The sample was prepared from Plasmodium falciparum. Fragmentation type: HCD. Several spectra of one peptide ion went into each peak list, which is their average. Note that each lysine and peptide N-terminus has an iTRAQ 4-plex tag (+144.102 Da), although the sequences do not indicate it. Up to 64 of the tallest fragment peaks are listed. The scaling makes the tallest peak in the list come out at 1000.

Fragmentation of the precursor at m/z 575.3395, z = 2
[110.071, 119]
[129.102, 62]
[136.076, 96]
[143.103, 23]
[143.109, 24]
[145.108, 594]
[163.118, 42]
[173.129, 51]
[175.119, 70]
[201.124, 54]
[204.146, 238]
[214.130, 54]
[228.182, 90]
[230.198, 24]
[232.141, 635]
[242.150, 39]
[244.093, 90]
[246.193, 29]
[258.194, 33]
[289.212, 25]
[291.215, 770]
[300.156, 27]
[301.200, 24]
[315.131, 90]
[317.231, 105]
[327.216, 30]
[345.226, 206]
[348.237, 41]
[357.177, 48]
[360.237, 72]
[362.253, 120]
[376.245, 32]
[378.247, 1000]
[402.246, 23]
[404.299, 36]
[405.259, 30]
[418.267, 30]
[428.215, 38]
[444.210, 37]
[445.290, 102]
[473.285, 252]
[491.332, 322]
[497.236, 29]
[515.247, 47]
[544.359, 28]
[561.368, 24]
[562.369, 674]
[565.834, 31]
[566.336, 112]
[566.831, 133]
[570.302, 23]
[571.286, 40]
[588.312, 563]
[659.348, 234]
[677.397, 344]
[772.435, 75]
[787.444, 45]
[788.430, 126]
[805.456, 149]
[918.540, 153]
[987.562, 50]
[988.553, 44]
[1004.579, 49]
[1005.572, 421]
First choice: SLQDALSK (confidence 99%)
Elemental formula: C44[13C]6H88N12[15N]2O16
Theoretical neutral mass: 1148.6645 Da
Intensity explained: 81%
Bonds covered: 7 of 7
Protein: Hsp70-Hsp90 organising protein (HOP, Q8ILC1)
Species: Plasmodium falciparum
Residues the ladder does not order: none
Peak annotations:
- 145.11: cleaved tag
- 173.13: internal LS-CO
- 201.12: internal LS
- 204.15: a1+
- 232.14: b1+
- 242.15: internal LQ
- 244.09: internal QD
- 291.22: y1+
- 300.16: internal DAL
- 315.13: internal QDA
- 317.23: a2+
- 327.22: b2-H2O+
- 345.23: b2+
- 357.18: internal LQD
- 360.24: y2-H2O+
- 378.25: y2+
- 428.22: internal LQDA
- 445.29: a3+
- 473.29: b3+
- 491.33: y3+
- 544.36: y4-H2O+
- 562.37: y4+
- 566.34: p-H2O++
- 566.83: p-NH3++
- 570.30: b4-H2O+
- 571.29: b4-NH3+
- 588.31: b4+
- 659.35: b5+
- 677.40: y5+
- 772.44: b6+
- 787.44: y6-H2O+
- 788.43: y6-NH3+
- 805.46: y6+
- 918.54: y7+